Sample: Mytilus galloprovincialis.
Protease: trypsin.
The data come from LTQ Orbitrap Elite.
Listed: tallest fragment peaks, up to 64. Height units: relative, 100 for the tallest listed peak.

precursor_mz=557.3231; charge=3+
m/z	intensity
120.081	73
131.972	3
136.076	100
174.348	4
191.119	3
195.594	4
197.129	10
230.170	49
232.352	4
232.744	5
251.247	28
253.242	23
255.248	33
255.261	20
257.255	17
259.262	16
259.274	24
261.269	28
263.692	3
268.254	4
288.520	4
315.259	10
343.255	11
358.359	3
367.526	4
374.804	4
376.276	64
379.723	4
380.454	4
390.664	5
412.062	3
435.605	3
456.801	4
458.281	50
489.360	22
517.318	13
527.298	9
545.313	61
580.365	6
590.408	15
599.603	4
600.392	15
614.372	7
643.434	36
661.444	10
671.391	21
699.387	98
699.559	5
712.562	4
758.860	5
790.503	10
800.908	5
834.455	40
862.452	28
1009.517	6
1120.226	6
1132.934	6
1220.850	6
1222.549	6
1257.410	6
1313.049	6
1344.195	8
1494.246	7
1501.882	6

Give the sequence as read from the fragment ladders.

The precursor at m/z 557.3231, charge 3+, has a neutral mass of 1668.947 Da.

y series, read from the C-terminus, beginning at water plus a proton (19.018):
y1 376.276: +357.258 = K(+229.16)
y2 489.360: +113.084 = L/I
y3 590.408: +101.048 = T
y4 661.444: +71.036 = A
Remainder from the last y ion to MH+: 1008.51 = a stretch of undetermined residues

Reading from the N-terminal end, the b series starts at a proton (1.007):
b1 343.255: +342.248 = L/I with the terminal +229.16
b2 458.281: +115.026 = D
b3 545.313: +87.032 = S
b5 699.387: +154.074 = a gap that may be G + P (this step gives no order)
b6 862.452: +163.065 = Y
b7 1009.517: +147.065 = F

Sequence with mass gaps: (+229.16)-LDS<gap 154.074>YFATLK(+229.16). Each L may be isoleucine.

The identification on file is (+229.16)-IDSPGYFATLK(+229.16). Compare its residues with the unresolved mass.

154.074: PG, 154.074 by calculation
The whole peptide comes to 1668.949 Da, against 1668.947 measured.

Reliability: very strong
Ions assigned:
376.276	y1
489.360	y2
590.408	y3
661.444	y4
343.255	b1
458.281	b2
545.313	b3
699.387	b5
862.452	b6
1009.517	b7
643.434	y4-H2O
790.503	y5-H2O
527.298	b3-H2O
315.259	a1
517.318	a3
671.391	a5
834.455	a6
120.081	imm(F)
136.076	imm(Y)
230.170	whole tag